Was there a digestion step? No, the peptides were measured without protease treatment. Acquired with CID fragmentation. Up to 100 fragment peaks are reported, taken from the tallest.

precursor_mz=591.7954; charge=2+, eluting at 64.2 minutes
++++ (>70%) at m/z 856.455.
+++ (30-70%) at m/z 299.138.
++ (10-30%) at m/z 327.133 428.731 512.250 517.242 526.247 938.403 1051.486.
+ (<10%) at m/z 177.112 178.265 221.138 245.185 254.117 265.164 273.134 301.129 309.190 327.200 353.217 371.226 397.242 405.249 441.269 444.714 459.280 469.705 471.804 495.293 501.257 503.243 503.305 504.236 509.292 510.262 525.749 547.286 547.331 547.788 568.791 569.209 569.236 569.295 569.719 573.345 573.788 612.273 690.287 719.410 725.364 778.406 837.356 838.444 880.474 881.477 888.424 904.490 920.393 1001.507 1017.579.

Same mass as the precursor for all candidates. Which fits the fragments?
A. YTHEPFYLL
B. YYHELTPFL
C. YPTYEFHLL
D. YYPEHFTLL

Choice D (YYPEHFTLL).

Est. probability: 0.99
Peak assignments: {"y2": 245.185, "a2": 299.138, "b2": 327.133, "y7^2+": 428.731, "b7^2+": 469.705, "y8-H2O^2+": 501.257, "y8^2+": 510.262, "b8-H2O^2+": 517.242, "b8^2+": 526.247, "int. PEHFT": 612.273, "b5": 690.287, "int. PEHFTL": 725.364, "b6": 837.356, "y7-H2O": 838.444, "y7": 856.455, "b7-H2O": 920.393, "b7": 938.403, "y8-H2O": 1001.507, "b8": 1051.486}